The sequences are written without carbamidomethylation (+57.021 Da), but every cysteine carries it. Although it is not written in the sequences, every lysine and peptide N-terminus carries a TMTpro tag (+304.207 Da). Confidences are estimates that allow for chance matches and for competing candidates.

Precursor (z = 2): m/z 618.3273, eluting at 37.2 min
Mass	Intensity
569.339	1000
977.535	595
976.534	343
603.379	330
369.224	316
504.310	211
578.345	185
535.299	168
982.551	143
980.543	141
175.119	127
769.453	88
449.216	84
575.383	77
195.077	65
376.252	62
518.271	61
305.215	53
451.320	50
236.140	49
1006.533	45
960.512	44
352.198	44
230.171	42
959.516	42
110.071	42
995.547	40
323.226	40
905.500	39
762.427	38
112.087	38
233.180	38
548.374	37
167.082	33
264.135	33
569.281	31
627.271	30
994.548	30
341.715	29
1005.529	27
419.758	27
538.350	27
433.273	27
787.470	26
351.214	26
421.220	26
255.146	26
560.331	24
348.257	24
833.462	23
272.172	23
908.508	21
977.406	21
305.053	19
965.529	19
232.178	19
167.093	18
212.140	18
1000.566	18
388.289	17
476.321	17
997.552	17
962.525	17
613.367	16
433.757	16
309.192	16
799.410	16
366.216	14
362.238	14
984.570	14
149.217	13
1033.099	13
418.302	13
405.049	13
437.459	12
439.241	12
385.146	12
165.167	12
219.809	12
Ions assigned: 175.119 y1 +R | 272.172 y2 +P | 369.224 y3 +P | 376.252 b1 +A | 504.310 b2 +Q | 603.379 b3 +V | 255.146 y2-NH3 | 351.214 y3-H2O | 352.198 y3-NH3 | 535.299 y5-H3PO4 | 762.427 y7-H3PO4 | 769.453 b5-H3PO4 | 348.257 a1 | 476.321 a2 | 575.383 a3 | 569.339 parent-H3PO4(2+) | 112.087 Imm-R-NH3 | 305.215 intact tag
Possible sequences: {"AQVPS[+79.9663]PPR": "99%"}
PTMs: phosphorylation on S5 | Theoretical neutral mass: 1234.6396 Da | Precursor error: +0.4 ppm | Bond coverage: 6 of 7 | From protein: Apoptotic chromatin condensation inducer in the nucleus (ACIN1, Q9UKV3) | Taxon: Homo sapiens | Neutral mass: 1234.640 Da | Peptide ends: one end was not made by the enzyme | Residues the ladder does not order: P4-S5

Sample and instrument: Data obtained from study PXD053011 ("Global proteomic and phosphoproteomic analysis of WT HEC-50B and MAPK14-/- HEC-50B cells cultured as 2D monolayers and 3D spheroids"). The sample was sourced from Homo sapiens. The sample: strain: HEC-50B; material: cells; time: 12 days culture; extract: phosphopeptides (Fe-NTA enrichment); mixed conditions: wild type and MAPK14 knockout, 2D monolayer and 3D spheroid; fraction: 3. Cleaved with trypsin. Measured on Orbitrap Exploris 480 (HCD).